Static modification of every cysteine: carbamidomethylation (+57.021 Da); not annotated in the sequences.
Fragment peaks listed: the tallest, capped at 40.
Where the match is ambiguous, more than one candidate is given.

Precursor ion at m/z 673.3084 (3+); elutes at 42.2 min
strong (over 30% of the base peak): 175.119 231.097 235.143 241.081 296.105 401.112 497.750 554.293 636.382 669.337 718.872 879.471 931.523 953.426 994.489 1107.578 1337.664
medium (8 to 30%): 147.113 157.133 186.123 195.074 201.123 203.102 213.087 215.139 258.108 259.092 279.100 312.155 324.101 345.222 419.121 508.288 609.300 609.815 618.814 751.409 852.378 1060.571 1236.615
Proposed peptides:
  EECYVTEIDQDKYAVR - almost certain, 99%
Molecular formula: C86H132N22O32S; Monoisotopic mass: 2016.9099 Da; Precursor mass error: -3.2 ppm; Bond coverage: 13 of 15; From protein: Filamin-A (FLNA, P21333); Protein positions: 2376-2391; Order not fixed by the main ion series: A14-V15
Marked peaks:
231.097 a(2)
401.112 b(3)-H2O
669.337 y(11)(2+)
994.489 y(8)
296.105 int. CY-CO
175.119 y(1)
636.382 y(5)
1107.578 y(9)
879.471 y(7)
1337.664 y(11)
554.293 y(9)(2+)
241.081 b(2)-H2O
497.750 y(8)(2+)
718.872 y(12)(2+)
324.101 int. CY
508.288 y(4)
751.409 y(6)
1236.615 y(10)
201.123 int. VT
345.222 y(3)
618.814 y(10)(2+)
259.092 b(2)
419.121 b(3)

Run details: Material from Homo sapiens was analysed. Sample details: clinical group: rheumatoid arthritis; material: CD14+ monocytes; treatment: tocilizumab; time: 4 months; method: LC-MS/MS Q Exactive. Method used for fragmentation: HCD.